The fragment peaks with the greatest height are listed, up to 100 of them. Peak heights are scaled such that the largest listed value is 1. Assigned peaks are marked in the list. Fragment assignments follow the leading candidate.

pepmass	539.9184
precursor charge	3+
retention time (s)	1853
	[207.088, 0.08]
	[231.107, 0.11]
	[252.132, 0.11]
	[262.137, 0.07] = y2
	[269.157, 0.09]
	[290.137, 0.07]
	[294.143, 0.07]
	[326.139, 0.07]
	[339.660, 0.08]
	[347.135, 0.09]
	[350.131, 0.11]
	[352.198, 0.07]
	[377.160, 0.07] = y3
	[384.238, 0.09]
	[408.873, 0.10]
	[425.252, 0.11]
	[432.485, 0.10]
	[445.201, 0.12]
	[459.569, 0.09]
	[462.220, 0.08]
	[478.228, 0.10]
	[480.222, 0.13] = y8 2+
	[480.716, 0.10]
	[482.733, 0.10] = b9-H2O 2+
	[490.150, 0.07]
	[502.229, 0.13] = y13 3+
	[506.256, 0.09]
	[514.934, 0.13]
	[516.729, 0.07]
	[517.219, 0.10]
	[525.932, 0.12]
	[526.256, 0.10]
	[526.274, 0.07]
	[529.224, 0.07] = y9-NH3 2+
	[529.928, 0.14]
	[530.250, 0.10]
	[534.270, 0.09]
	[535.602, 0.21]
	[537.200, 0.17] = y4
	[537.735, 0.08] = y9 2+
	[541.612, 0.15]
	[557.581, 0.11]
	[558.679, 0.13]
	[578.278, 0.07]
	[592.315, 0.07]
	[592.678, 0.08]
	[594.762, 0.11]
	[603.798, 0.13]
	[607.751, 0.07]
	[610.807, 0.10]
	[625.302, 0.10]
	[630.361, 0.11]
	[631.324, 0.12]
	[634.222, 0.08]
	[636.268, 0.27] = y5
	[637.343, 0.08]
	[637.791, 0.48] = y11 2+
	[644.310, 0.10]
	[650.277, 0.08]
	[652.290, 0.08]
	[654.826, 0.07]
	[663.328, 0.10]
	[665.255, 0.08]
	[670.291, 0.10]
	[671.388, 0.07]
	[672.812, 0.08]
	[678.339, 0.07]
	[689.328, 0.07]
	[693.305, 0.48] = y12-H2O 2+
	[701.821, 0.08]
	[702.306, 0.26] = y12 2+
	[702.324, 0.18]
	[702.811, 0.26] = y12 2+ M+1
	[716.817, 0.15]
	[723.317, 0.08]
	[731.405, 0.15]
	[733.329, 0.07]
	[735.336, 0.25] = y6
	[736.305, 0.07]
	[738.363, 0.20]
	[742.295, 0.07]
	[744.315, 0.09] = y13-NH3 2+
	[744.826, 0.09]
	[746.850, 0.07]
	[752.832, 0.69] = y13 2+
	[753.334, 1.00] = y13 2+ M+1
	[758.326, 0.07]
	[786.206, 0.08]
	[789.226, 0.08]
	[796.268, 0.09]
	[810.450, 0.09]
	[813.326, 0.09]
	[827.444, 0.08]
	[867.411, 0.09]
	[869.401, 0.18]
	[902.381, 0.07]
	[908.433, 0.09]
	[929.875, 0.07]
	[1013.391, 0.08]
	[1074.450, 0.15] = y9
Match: ITESLDSHVVC[Carbamidomethyl]DDK
ID confidence: 99%
Elemental formula: C66H108N18O27S
Calculated monoisotopic mass: 1616.7352 Da
Error: -1.1 ppm
Share of listed intensity explained: 37%
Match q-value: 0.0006

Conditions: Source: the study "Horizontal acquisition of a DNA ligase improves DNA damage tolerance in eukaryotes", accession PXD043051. The analysed material came from Adineta vaga. Experimental condition: material: whole animal soluble protein extract. Enzyme used for proteolysis: trypsin. Measurements were performed with timsTOF Pro as the instrument.